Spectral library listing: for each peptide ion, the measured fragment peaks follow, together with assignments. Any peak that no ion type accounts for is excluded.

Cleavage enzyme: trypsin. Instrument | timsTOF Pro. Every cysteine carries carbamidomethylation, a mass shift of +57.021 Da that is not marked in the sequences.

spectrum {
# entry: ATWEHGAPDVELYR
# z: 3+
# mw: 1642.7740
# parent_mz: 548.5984
ProductMz,Abundance (%),assignment
580.309,100,y4
891.457,57,y7
578.791,52,y10^2
794.409,39,y6
451.259,22,y3
965.407,21,b9
321.155,20,y2-17
753.325,19,b7
1019.522,19,y9
682.292,18,b6
736.352,13,y12^2
962.494,12,y8
735.317,11,b7-18
}
Estimated probability: 99%